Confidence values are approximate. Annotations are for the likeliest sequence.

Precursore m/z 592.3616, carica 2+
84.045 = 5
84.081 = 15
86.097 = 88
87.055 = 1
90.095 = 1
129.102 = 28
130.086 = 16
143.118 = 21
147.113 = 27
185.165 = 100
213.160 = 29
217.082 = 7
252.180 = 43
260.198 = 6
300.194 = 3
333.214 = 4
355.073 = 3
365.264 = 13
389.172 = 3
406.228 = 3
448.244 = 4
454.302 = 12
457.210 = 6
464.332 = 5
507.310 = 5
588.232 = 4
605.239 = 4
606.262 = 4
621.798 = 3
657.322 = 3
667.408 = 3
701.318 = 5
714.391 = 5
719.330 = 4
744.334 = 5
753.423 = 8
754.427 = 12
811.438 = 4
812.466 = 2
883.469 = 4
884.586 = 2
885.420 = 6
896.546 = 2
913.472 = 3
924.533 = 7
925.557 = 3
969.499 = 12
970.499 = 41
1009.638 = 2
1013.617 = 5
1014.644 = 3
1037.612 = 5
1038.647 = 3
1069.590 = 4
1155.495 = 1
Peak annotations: 147.113 [y1] | 260.198 [y2] | 714.391 [b6] | 811.438 [b7] | 406.228 [b7^2+] | 924.533 [b8] | 1037.612 [b9] | 129.102 [y1-H2O] | 130.086 [y1-NH3] | 84.045 [imm(E-H2O)] | 84.081 [imm(K-NH3)] | 86.097 [imm(L/I)]
Call: KGKREDPIIK
Assignment confidence: 75%
Lower-ranked matches: another sequence or form (prob. 25%)
Observed mass: 1182.709 Da

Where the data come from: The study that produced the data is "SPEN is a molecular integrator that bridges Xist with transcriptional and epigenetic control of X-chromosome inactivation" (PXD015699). Taxonomy: Mus musculus. Sample details: material: nuclear extract; extract: GFP-trap immunoprecipitate. Digestion of the proteins employed trypsin. Run on Q Exactive HF-X, fragmented with HCD.